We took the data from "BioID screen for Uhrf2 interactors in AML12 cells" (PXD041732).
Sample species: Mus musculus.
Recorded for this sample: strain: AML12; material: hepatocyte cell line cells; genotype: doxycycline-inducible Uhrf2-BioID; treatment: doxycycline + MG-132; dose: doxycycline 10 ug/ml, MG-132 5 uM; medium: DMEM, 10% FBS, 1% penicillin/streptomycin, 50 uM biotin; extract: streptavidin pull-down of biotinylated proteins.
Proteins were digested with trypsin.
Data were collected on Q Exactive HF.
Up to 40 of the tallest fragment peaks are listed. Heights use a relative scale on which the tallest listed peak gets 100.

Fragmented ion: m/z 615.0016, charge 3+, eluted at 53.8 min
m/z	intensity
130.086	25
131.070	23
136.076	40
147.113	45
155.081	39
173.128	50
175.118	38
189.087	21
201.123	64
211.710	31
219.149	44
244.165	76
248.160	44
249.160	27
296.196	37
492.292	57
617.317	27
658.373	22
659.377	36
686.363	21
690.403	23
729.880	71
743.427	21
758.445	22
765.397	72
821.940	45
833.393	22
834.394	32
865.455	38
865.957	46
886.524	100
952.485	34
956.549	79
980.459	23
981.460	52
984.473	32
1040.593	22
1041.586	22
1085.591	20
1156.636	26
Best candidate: ISLASSQAEPVRTPASTK
Match confidence: almost certain
Other contenders: none close
Elemental formula: C78H135N23O28
Monoisotopic mass: 1841.9847 Da
Error: -0.9 ppm
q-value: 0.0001
Organism: Mus musculus
Neutral mass: 1841.983 Da
Residues whose order the peaks leave open: S6-Q7, P10-S16
Annotation: 130.086 (y1-NH3) | 147.113 (y1) | 173.128 (a2) | 189.087 (internal ST) | 201.123 (b2) | 248.160 (y2) | 296.196 (b3-H2O) | 686.363 (y13²⁺) | 729.880 (y14²⁺) | 765.397 (y15²⁺) | 821.940 (y16²⁺) | 865.455 (y17²⁺) | 865.957 (y17²⁺+i) | 956.549 (y9) | 1085.591 (y10) | 1156.636 (y11)